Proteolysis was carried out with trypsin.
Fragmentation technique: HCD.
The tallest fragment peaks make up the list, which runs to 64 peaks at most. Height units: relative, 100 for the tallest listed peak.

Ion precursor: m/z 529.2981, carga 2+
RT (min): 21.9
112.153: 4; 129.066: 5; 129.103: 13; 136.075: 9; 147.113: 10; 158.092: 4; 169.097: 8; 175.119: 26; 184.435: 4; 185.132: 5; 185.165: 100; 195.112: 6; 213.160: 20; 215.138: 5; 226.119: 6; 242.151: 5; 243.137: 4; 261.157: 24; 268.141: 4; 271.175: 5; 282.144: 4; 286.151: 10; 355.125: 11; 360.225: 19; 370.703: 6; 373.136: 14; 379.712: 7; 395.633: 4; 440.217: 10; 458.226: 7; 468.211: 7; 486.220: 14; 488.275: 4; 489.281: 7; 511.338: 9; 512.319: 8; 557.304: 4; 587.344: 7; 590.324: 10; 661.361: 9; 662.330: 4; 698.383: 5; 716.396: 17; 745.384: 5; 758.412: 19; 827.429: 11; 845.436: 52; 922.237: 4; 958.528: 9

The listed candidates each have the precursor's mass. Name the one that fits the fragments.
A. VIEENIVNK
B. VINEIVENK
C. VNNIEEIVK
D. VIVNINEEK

Result: A, VIEENIVNK. Matched b and y ions stand at 9 for A, 5 for B, 2 for C and 4 for D.

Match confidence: 99%
Interpreted peaks: 147.113: y1+ | 261.157: y2+ | 360.225: y3+ | 587.344: y5+ | 716.396: y6+ | 845.436: y7+ | 958.528: y8+ | 213.160: b2+ | 698.383: b6+ | 129.103: y1-H2O+ | 827.429: y7-H2O+ | 185.165: a2+ | 215.138: internal IE-CO | 243.137: internal IE | 355.125: internal EEN-H2O | 373.136: internal EEN | 486.220: internal IEEN